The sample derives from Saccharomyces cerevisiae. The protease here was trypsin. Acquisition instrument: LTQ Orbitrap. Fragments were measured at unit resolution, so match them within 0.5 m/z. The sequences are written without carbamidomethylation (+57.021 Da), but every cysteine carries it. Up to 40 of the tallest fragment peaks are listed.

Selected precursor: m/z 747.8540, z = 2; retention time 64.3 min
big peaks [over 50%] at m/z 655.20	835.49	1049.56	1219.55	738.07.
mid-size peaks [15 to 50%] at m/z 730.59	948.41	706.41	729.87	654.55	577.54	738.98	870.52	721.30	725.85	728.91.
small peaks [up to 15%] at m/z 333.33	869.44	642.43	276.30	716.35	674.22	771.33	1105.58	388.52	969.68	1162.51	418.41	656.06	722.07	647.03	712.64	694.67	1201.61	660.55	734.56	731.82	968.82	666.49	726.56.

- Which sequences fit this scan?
    FQGLTIEECQNR, 99%

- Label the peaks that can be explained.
  835.49 (y6); 1049.56 (y8); 1219.55 (y10); 948.41 (y7); 706.41 (y5); 577.54 (y4); 333.33 (b3); 642.43 (b6-18); 276.30 (b2); 1162.51 (y9); 418.41 (a4 or y6^2+); 1201.61 (y10-18); 660.55 (b6)

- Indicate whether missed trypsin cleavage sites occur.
  Zero missed sites.

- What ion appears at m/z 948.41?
  m/z 948.41 is assigned as y7, that is, the last 7 residues (IEECQNR), charge 1+.

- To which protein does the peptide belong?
  Citrate synthase 3, mitochondrial (CIT3, P43635), residues 89 to 100.

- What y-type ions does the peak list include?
  y4, y5, y6, y7, y8, y9 and y10.